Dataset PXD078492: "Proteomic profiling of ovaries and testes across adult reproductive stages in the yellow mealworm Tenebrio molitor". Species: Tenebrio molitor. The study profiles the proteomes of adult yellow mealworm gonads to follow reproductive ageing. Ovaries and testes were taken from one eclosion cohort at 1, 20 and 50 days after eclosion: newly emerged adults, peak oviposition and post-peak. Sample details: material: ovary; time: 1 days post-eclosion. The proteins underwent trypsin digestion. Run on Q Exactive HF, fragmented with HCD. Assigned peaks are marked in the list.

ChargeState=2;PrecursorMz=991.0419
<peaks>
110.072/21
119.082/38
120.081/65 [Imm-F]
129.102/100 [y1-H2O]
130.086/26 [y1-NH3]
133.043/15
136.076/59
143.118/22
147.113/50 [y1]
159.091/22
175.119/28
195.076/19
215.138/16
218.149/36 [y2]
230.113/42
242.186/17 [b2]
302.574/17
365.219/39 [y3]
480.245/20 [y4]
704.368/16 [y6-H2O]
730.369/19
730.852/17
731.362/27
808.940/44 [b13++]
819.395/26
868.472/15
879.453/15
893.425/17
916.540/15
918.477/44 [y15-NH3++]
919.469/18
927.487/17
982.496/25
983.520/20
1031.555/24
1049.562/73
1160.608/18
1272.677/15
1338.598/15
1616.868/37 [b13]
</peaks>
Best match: KIEFELRPFVIEDFAK
Assignment confidence: high
Chemical formula: C95H145N21O25
Monoisotopic mass: 1980.0720 Da
Intensity explained: 42%
Bonds covered: 5 of 15
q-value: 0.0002
Protein: Uncharacterized protein (GEV33_003413, A0A8J6HTK4)
Protein positions: 473-488
Protein's organism: Tenebrio molitor
Neutral mass: 1980.069 Da